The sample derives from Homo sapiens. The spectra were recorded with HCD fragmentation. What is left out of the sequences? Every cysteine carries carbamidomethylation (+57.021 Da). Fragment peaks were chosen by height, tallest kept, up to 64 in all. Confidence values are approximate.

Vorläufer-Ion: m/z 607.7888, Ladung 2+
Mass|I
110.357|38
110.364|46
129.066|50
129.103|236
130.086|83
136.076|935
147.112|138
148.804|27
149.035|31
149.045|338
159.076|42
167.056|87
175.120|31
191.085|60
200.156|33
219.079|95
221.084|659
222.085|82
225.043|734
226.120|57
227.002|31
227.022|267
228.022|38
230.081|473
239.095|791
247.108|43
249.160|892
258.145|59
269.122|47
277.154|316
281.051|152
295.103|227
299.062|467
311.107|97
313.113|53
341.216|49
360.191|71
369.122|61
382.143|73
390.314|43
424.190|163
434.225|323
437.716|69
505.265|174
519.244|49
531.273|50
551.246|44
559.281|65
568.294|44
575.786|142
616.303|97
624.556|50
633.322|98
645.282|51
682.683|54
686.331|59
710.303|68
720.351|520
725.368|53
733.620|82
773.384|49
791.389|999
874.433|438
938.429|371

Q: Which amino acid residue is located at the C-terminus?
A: Lysine [K].

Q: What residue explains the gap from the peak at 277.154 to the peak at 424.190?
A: Between the peaks lies a gap of 147.036, matching methionine (M) with oxidation, for which the residue mass is 147.035.

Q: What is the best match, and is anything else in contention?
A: IYM(ox)ASQASAEK
Probability correct: 99%
Other candidates: none

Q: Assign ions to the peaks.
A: y1-H2O = 129.103; y1-NH3 = 130.086; imm Y = 136.076; y1 = 147.112; internal AS = 159.076; internal M(ox)A-CO = 191.085; internal M(ox)A = 219.079; a2 = 249.160; y2-H2O = 258.145; b2 = 277.154; internal YM(ox) = 311.107; b3-CH4SO = 360.191; internal YM(ox)A = 382.143; b3 = 424.190; y4 = 434.225; y5 = 505.265; y10++ = 551.246; y6 = 633.322; y7 = 720.351; y8-H2O = 773.384; y8 = 791.389; y9 = 938.429

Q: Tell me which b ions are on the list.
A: b2 and b3.

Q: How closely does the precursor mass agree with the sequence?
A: A theoretical m/z of 607.7897 puts the error at -1.5 ppm.

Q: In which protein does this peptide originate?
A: Transcription initiation factor IIB (GTF2B, Q00403), residues 258 to 268.